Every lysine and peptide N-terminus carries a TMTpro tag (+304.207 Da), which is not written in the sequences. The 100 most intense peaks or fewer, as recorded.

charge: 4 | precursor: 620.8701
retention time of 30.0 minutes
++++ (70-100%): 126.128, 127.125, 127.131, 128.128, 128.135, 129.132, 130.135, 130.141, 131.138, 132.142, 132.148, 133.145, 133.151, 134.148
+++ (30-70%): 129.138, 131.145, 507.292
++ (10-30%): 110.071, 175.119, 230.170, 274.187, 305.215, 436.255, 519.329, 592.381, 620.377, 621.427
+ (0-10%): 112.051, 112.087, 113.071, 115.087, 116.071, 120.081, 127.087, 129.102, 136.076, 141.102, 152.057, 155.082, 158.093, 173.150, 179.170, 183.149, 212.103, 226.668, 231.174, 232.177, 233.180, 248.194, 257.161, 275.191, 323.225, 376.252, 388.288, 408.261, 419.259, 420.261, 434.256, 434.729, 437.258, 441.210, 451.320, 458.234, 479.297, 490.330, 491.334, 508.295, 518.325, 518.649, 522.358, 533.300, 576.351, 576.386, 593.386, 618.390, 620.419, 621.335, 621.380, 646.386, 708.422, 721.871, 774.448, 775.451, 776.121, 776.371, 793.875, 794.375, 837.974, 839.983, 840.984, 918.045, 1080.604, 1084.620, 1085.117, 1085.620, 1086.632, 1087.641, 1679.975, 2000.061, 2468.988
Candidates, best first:
1. GGGGLPPKKFGNPGER (90%)
PTMs: only the fixed ones
Mass error: +1.3 ppm
Intensity explained: 80%
From protein: Probable ATP-dependent RNA helicase DDX17 (DDX17, Q92841)
Position in protein: 101-116
Neutral mass: 2479.451 Da
Annotation: R-NH3 immonium (112.09); F immonium (120.08); reporter ion (126.13); reporter ion (127.13); reporter ion (127.13); reporter ion (128.13); reporter ion (128.14); reporter ion (129.13); reporter ion (129.14); reporter ion (130.14); reporter ion (130.14); reporter ion (131.14); reporter ion (131.15); reporter ion (132.14); reporter ion (132.15); reporter ion (133.15); reporter ion (133.15); reporter ion (134.15); y1-NH3 (158.09); y1 (175.12); intact tag (305.22); b2 (419.26); y4-NH3 (441.21); y4 (458.23); b4 (533.30); a5 (618.39); b5 (646.39); y7 (776.37); y11(2+) (918.05)

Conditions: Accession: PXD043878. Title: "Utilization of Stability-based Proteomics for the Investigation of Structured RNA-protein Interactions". In terms of species, the sample is from Homo sapiens. Experimental condition: strain: LNCaP; material: nuclear lysate. The peptides come from proteins digested with trypsin. Measured on Orbitrap Exploris 480 (HCD).